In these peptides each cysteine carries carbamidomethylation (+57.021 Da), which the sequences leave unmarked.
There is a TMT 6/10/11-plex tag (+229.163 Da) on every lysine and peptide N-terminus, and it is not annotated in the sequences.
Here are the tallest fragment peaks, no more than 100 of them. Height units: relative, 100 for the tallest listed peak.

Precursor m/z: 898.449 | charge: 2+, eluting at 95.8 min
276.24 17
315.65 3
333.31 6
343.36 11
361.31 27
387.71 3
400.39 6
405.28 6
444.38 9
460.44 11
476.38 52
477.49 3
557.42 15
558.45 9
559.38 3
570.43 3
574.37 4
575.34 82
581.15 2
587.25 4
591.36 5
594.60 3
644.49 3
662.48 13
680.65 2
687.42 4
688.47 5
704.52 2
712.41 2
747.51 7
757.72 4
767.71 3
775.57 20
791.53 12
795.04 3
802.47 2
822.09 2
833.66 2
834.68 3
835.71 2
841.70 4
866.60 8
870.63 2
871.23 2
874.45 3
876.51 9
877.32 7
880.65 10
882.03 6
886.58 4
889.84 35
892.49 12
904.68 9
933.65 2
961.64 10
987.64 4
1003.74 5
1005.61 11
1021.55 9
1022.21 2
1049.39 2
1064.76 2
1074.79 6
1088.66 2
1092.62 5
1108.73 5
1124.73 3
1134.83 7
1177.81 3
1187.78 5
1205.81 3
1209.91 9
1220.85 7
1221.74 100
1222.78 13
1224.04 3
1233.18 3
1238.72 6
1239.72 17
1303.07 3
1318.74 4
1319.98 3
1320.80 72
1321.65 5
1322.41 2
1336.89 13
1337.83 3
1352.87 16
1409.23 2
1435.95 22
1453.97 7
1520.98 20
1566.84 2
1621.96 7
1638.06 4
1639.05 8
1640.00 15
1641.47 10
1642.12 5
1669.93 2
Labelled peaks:
y2 +TR: 276.24
y3 +E: 405.28
y4 +A: 476.38
y5 +D: 591.36
y6 +L: 704.52
y7 +S: 791.53
y8 +T: 892.49
y9 +Q[Deamidated]: 1021.55
y10 +L: 1134.83
y11 +S: 1221.74
y12 +D: 1336.89
y13 +V: 1435.95
b1 +M: 361.31
b2 +V: 460.44
b3 +D: 575.34
b4 +S: 662.48
b5 +L: 775.57
b6 +Q[Deamidated]: 904.68
b7 +T: 1005.61
b8 +S: 1092.62
b9 +L: 1205.81
b10 +D: 1320.80
b12 +AE: 1520.98
b13 +T: 1621.96
y5-NH3: 574.37
y6-NH3: 687.42
y12-H2O: 1318.74
b3-H2O: 557.42
b4-H2O: 644.49
b6-H2O: 886.58
b7-H2O: 987.64
b9-H2O: 1187.78
a1: 333.31
a5: 747.51
a6: 876.51
a9: 1177.81
precursor-H2O^2+: 889.84
y4 isotope: 477.49
y11 isotope: 1222.78
b10 isotope: 1321.65
y12 isotope: 1337.83
Plausible peptides:
1. MVDSLQ[Deamidated]TSLDAETR [99%]
Formula: C71[13C]4H127N18[15N]O29S; Explained intensity: 69%; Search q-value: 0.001; Neutral mass: 1794.883 Da; Stretches of unproven order: none

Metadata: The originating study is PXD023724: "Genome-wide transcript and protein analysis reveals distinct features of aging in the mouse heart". Material from Mus musculus was analysed. Protease used: trypsin. Spectra from Orbitrap Fusion, fragmentation method CID. MS2 resolution: low (0.5 m/z tolerance).